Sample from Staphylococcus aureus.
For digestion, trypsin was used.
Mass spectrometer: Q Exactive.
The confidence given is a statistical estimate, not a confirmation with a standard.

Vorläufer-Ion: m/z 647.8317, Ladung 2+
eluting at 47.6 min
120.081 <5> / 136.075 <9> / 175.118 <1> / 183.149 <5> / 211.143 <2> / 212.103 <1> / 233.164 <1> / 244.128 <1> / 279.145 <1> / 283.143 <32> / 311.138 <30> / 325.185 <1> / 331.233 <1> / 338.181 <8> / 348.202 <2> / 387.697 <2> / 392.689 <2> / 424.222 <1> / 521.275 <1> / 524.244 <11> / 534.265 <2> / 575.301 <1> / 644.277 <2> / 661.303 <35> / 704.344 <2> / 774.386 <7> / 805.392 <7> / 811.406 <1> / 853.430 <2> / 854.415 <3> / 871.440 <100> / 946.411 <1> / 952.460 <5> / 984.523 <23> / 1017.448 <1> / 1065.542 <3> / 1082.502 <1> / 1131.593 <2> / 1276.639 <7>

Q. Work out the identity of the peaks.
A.
175.118	y1
338.181	y2
524.244	y4
661.303	y5
774.386	y6
387.697	y6++
871.440	y7
984.523	y8
1131.593	y9
311.138	b2
424.222	b3
521.275	b4
644.277	y5-NH3
853.430	y7-H2O
854.415	y7-NH3
283.143	a2
183.149	internal LP-CO
211.143	internal LP
348.202	internal PIH
534.265	internal PIHGE
120.081	immonium F
136.075	immonium Y

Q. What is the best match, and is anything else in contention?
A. YFLPIHGEYR
Assignment confidence: 99%

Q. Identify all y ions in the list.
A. y1, y2, y4, y5, y6, y7, y8 and y9.

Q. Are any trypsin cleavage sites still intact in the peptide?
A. It has none.